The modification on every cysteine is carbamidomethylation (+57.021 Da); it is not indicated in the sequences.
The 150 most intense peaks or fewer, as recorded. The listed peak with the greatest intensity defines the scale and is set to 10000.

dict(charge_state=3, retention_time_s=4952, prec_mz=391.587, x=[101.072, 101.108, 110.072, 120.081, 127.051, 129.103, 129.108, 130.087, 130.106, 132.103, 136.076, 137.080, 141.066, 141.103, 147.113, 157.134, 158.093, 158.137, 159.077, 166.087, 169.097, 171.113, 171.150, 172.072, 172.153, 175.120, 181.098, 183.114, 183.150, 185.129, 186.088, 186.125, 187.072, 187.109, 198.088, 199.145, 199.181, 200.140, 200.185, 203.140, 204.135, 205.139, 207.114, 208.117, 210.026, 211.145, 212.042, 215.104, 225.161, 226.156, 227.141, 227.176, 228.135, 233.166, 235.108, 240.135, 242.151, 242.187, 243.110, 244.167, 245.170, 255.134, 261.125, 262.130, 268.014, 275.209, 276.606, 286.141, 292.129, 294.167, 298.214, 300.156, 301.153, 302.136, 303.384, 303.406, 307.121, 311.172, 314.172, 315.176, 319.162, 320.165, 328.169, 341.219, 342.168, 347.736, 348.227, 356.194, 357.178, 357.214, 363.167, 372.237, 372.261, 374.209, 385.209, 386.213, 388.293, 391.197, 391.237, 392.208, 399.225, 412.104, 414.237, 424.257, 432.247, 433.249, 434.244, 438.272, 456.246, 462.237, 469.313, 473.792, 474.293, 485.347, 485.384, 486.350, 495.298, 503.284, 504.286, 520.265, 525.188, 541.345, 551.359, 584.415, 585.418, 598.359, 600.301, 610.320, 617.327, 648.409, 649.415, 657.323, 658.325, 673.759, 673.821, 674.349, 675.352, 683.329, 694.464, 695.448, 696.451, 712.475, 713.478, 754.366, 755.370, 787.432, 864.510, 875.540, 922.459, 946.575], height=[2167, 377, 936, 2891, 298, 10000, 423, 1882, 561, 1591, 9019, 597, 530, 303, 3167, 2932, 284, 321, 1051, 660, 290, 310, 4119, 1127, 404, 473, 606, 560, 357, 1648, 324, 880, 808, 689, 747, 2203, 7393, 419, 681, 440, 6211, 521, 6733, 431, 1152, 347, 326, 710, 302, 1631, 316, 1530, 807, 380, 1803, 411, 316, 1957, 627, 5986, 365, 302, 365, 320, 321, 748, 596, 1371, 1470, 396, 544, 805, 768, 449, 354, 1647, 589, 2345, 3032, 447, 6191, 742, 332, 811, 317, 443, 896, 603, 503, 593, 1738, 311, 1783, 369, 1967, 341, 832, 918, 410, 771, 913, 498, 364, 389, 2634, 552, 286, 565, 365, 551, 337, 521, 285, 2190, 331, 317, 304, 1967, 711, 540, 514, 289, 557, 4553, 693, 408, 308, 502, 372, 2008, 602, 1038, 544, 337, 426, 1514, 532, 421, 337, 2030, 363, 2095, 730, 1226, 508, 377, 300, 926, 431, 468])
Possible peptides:
* LIAYQVLKPK (99%)
PTMs: none
Explained intensity: 40%
Bond coverage: 8 of 9
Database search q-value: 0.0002
Observed mass: 1171.739 Da
Peak annotations:
| m/z | ion |
|---|---|
| 147.113 | y1 +K |
| 244.167 | y2 +P |
| 372.261 | y3 +K |
| 485.347 | y4 +L |
| 584.415 | y5 +V |
| 712.475 | y6 +Q |
| 875.540 | y7 +Y |
| 438.272 | y7 2+ |
| 946.575 | y8 +A |
| 473.792 | y8 2+ |
| 227.176 | b2 +LI |
| 298.214 | b3 +A |
| 129.103 | y1-H2O |
| 130.087 | y1-NH3 |
| 226.156 | y2-H2O |
| 227.141 | y2-NH3 |
| 695.448 | y6-NH3 |
| 348.227 | y6-NH3 2+ |
| 199.181 | a2 |
| 341.219 | QVL internal |
| 363.167 | AYQ internal |
| 391.197 | YQV internal |
| 462.237 | AYQV internal |
| 469.313 | QVLK internal |
| 504.286 | YQVL internal |
| 101.072 | imm. Q |
| 101.108 | imm. K |
| 136.076 | imm. Y |
| 130.106 | y1-H2O isotope |
| 137.080 | imm. Y isotope |
| 200.185 | a2 isotope |
| 245.170 | y2 isotope |
| 474.293 | y8 2+ isotope |
| 486.350 | y4 isotope |
| 585.418 | y5 isotope |
| 696.451 | y6-NH3 isotope |
| 713.478 | y6 isotope |

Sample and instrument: Species: Drosophila melanogaster. Digestion enzyme: trypsin. Peptide fragmentation: HCD.